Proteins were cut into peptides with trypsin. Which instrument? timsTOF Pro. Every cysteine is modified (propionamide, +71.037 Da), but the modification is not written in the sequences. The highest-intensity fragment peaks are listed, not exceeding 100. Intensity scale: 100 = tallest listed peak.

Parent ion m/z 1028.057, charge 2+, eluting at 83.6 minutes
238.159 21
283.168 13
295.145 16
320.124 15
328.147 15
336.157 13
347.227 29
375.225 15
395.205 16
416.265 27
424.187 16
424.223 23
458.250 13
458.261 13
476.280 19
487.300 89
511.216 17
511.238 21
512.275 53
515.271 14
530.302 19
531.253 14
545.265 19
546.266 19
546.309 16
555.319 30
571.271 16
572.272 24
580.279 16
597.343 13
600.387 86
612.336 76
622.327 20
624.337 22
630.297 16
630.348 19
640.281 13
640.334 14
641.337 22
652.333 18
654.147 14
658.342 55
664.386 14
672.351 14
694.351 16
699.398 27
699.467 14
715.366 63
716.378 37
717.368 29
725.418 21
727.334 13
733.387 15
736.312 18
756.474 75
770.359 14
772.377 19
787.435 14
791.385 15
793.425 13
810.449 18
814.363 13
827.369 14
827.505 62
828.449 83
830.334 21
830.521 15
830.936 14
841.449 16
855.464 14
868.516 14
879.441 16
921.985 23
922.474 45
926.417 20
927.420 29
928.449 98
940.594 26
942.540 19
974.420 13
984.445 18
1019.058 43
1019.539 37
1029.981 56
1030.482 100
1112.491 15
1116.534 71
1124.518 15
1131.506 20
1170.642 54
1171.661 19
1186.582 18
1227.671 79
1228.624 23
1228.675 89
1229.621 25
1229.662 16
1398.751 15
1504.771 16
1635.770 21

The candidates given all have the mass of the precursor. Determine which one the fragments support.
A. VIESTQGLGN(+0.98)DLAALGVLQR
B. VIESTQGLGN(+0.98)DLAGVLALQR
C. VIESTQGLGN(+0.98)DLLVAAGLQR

B
b and y ions matched: 12 for A, 14 for B and 11 for C.

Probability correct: 90%
Identified fragments: y3 = 416.265 | y4 = 487.300 | y5 = 600.387 | y7 = 756.474 | y8 = 827.505 | y9 = 940.594 | y11 = 1170.642 | y12 = 1227.671 | y14++ = 699.398 | y18++ = 921.985 | b6 = 658.342 | b7 = 715.366 | b8 = 828.449 | b12 = 1228.624 | b5-H2O = 512.275 | b6-H2O = 640.334 | b8-H2O = 810.449 | a6 = 630.348 | precursor-H2O++ = 1019.058 | precursor-NH3++ = 1019.539 | y12 isotope = 1228.675 | b12 isotope = 1229.621